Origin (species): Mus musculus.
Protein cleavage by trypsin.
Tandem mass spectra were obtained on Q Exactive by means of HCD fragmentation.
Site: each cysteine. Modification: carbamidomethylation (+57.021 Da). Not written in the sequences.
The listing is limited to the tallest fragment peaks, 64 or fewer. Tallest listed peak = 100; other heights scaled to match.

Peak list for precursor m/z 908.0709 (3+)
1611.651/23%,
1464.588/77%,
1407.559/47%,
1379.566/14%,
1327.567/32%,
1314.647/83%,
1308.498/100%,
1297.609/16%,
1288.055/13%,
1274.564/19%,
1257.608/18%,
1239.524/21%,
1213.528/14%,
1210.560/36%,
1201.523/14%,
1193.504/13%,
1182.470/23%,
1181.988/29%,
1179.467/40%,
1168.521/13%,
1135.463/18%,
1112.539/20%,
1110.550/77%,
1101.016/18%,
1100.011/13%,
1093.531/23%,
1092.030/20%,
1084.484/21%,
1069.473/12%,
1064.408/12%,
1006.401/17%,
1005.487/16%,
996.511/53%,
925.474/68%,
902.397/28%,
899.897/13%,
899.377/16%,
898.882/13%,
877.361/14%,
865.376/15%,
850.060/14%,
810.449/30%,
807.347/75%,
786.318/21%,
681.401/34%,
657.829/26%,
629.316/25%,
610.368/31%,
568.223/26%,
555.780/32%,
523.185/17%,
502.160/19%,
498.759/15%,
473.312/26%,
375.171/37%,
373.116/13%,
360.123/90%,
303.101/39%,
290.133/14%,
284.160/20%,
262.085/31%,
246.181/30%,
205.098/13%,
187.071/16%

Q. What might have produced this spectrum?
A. [Carbamyl]-MEGYQRPCDEVGFNADEAHNIVK [strong, 85%]

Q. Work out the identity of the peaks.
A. 1314.65 [y12], 1110.55 [y10], 925.47 [y8], 996.51 [y9], 681.40 [y6], 555.78 [y10++], 610.37 [y5], 246.18 [y2], 810.45 [y7], 902.40 [parent-NH3+++], 657.83 [y12++], 473.31 [y4], 629.32 [y11++], 1182.47 [b20++], 1093.53 [y10-NH3], 502.16 [PCDE internal], 1274.56 [y22++], 1257.61 [y11], 899.38 [b15++], 1297.61 [y12-NH3], 498.76 [y9++], 850.06 [y22+++], 373.12 [PCD internal], 1100.01 [y19++]